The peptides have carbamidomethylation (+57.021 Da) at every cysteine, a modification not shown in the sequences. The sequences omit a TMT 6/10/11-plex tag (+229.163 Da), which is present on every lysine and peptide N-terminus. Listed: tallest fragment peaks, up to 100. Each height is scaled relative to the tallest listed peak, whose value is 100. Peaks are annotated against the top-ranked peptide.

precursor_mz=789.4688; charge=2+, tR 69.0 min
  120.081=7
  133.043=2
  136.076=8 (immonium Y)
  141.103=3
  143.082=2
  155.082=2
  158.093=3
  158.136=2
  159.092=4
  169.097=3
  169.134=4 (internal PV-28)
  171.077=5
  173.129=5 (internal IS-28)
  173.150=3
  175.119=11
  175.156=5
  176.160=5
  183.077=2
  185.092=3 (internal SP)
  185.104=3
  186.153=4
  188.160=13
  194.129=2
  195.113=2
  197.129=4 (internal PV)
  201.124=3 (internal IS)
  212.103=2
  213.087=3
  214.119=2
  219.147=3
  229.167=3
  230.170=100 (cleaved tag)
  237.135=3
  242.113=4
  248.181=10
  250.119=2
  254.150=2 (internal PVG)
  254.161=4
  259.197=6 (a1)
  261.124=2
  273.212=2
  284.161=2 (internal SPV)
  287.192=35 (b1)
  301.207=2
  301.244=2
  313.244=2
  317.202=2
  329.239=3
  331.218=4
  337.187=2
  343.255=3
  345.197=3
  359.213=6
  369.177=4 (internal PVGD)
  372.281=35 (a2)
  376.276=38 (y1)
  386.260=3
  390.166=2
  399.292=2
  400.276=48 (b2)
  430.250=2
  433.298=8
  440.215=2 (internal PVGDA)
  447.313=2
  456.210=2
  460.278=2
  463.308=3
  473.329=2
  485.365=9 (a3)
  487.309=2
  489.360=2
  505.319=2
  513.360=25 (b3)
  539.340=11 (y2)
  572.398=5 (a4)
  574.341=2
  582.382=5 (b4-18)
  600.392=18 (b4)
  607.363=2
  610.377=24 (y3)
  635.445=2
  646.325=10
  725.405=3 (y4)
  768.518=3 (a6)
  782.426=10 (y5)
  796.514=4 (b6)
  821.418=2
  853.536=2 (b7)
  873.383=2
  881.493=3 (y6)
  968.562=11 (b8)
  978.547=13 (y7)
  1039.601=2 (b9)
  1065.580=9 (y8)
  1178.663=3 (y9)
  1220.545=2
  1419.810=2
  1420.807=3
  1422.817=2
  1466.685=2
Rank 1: GIISPVGDAYK
Chance of being right: 0.99
Mods: only the fixed ones | Formula: C67[13C]8H122N14[15N]2O20 | Calculated mass: 1576.9230 Da | Matched intensity: 68% | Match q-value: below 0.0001 | Order not shown by the fragments: none

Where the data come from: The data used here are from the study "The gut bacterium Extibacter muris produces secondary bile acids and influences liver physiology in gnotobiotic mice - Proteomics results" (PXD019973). Sample: Mus musculus. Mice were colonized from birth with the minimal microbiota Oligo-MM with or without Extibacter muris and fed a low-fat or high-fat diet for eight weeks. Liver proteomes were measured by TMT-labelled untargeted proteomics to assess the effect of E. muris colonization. Digestion protease: trypsin. Data acquired on Q Exactive HF.